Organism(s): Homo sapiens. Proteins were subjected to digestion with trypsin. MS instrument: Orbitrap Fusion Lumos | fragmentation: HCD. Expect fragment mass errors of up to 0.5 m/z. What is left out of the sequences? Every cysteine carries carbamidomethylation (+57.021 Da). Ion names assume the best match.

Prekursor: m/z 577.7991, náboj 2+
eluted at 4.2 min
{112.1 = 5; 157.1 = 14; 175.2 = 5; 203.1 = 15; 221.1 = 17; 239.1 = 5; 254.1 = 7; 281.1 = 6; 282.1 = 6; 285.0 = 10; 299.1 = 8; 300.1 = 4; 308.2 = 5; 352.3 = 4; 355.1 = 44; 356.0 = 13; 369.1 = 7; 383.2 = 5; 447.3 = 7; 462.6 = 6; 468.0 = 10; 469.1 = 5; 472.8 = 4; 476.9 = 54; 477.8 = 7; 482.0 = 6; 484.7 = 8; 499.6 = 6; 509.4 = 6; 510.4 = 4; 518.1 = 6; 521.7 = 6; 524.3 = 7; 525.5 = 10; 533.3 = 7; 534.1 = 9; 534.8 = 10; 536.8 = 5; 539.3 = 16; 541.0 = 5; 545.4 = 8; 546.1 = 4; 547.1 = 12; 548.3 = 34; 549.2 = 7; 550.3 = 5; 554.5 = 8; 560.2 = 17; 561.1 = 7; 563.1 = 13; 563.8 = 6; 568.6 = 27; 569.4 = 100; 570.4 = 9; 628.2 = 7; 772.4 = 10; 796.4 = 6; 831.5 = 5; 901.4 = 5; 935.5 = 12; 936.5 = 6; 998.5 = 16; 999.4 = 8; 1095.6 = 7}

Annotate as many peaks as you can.
203.1: y2
772.4: y8
901.4: y9
998.5: y10
254.1: b2
383.2: b3
628.2: b6
796.4: b8
476.9: b9^2+
525.5: b10^2+
509.4: y5-H2O
524.3: b5-NH3
935.5: b9-NH3
355.1: a3
568.6: precursor-H2O^2+
936.5: b9-NH3 13C
999.4: y10 13C

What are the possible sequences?
RPEASSPARPS
How sure: very strong, 99%